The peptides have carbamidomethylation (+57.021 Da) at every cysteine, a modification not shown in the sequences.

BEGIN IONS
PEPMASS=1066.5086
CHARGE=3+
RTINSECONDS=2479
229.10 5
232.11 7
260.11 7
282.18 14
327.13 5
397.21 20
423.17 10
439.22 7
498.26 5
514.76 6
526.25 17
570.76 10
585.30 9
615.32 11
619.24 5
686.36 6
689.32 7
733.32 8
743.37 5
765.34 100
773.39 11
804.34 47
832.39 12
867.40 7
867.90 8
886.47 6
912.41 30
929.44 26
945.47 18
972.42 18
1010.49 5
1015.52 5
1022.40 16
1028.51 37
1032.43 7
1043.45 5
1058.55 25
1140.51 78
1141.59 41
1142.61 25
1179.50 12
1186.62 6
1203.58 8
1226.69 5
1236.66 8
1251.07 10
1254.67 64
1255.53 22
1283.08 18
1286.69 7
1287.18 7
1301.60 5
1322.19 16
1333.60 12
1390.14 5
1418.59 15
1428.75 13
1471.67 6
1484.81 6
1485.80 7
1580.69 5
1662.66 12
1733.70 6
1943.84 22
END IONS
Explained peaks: 439.22 -> y3+ | 765.34 -> y6+ | 912.41 -> y7+ | 1043.45 -> y8+ | 1140.51 -> y9+ | 570.76 -> y9++ | 1255.53 -> y10+ | 1418.59 -> y11+ | 1662.66 -> y13+ | 1733.70 -> y14+ | 1943.84 -> y16+ | 972.42 -> y16++ | 585.30 -> b6+ | 743.37 -> b8+ | 929.44 -> b10+ | 1028.51 -> b11+ | 1141.59 -> b12+ | 1254.67 -> b13+ | 1010.49 -> b11-H2O+ | 1236.66 -> b13-H2O+ | 229.10 -> int PM | 282.18 -> int PLA | 327.13 -> int PND | 397.21 -> int PLAD | 526.25 -> int PLADE | 619.24 -> int PNDYE | 689.32 -> int PLADEY
Possible sequences:
#1 PVPSGFSAGEVLIPLADEYDPMFPNDYEK (prob. 99%)
Mods: none
Monoisotopic mass: 3196.4951 Da
Intensity explained: 60%
Bonds covered: 15 of 28

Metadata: Sample source (organism): Homo sapiens. The technique used to fragment the peptides was HCD.